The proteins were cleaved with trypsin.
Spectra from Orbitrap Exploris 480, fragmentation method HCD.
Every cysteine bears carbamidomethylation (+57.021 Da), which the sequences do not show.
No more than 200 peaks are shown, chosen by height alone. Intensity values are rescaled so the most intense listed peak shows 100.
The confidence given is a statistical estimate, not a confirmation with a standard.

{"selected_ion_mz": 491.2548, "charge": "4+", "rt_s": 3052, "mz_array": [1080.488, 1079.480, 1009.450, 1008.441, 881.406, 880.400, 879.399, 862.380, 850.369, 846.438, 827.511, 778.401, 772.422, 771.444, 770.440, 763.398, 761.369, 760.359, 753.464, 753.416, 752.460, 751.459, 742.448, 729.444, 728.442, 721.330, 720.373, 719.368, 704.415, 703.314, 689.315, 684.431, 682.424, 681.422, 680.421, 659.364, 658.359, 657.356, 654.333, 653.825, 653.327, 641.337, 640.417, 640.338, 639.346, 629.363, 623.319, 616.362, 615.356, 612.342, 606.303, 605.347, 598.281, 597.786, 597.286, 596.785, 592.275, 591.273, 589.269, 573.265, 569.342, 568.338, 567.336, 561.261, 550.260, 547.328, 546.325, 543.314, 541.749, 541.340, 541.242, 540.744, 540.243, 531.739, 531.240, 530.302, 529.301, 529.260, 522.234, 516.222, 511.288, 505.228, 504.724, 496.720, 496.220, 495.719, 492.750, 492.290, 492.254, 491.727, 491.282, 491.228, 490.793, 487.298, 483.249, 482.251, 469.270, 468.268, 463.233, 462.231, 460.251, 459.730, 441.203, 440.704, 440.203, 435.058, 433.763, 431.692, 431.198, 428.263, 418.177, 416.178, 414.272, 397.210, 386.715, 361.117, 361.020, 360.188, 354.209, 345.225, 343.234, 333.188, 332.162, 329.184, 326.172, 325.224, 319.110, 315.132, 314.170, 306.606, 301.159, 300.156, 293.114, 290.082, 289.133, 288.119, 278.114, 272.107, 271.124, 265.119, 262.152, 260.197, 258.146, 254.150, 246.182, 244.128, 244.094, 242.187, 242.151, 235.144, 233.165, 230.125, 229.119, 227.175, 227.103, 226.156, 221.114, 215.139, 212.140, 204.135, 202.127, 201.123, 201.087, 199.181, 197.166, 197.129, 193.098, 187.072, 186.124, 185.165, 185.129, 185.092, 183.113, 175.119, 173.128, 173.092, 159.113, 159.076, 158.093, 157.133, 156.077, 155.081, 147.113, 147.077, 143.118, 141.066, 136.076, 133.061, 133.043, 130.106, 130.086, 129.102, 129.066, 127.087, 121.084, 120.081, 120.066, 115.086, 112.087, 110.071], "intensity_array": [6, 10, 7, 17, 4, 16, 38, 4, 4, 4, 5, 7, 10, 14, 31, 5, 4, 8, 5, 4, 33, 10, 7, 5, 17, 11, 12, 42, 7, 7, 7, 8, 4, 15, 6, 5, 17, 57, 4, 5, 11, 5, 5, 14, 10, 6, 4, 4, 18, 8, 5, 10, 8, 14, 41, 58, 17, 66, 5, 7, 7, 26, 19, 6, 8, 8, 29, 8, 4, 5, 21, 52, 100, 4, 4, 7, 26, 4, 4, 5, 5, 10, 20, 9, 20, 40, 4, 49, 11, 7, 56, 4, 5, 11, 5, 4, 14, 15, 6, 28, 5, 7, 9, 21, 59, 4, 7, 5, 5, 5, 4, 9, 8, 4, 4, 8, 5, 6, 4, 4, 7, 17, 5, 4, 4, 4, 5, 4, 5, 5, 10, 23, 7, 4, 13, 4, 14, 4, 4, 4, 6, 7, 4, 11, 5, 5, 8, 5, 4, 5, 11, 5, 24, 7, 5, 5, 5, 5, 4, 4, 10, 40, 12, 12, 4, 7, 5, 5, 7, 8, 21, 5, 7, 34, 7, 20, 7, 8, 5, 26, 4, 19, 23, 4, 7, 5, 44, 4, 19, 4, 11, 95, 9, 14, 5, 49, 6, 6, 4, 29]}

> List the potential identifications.
KITADQLLAECKEEASR - 99%

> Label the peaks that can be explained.
112.087 R-NH3 immonium | 133.043 C(cam) immonium | 141.066 int. AS-H2O | 155.081 int. TA-H2O | 157.133 int. LA-CO | 158.093 y1-NH3 | 159.076 int. AS | 173.092 int. TA | 175.119 y1 | 185.129 int. LA | 187.072 int. AD | 197.129 int. IT-H2O | 199.181 int. LL-CO | 201.087 int. AE | 215.139 int. IT | 227.175 int. LL | 242.151 int. QL | 242.187 b2 | 244.094 int. DQ | 258.146 int. KE | 262.152 y2 | 288.119 int. TAD | 289.133 int. CK | 290.082 int. EC | 314.170 int. LAE | 315.132 int. ADQ | 325.224 b3-H2O | 329.184 b6++ | 333.188 y3 | 343.234 b3 | 360.188 y6++ | 361.117 int. AEC | 414.272 b4 | 416.178 int. TADQ | 418.177 int. ECK | 431.198 y7-H2O++ | 431.692 y7-NH3++ | 440.203 y7++ | 440.704 y7++ 13C | 441.203 y7++ 13C2 | 462.231 y4 | 463.233 y4 13C | 495.719 y8-H2O++ | 496.220 y8-H2O++ 13C | 496.720 y8-H2O++ 13C2 | 504.724 y8++ | 505.228 y8++ 13C | 511.288 b5-H2O | 529.301 b5 | 530.302 b5 13C | 531.240 y9-H2O++ | 531.739 y9-H2O++ 13C | 540.243 y9++ | 540.744 y9++ 13C | 541.242 y9++ 13C2 | 541.749 y9++ 13C3 | 573.265 y5-H2O | 591.273 y5 | 592.275 y5 13C | 596.785 y10++ | 597.286 y10++ 13C | 597.786 y10++ 13C2 | 629.363 a6 | 639.346 b6-H2O | 653.327 y11++ | 653.825 y11++ 13C | 657.356 b6 | 658.359 b6 13C | 659.364 b6 13C2 | 719.368 y6 | 720.373 y6 13C | 742.448 a7 | 753.416 b7-NH3 | 770.440 b7 | 771.444 b7 13C | 862.380 y7-NH3 | 879.399 y7 | 880.400 y7 13C | 881.406 y7 13C2 | 1008.441 y8 | 1009.450 y8 13C | 1079.480 y9 | 1080.488 y9 13C

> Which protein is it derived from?
PceT protein (pceT, Q6EXA6), residues 230 to 246; number of other genes with the same peptide: 1.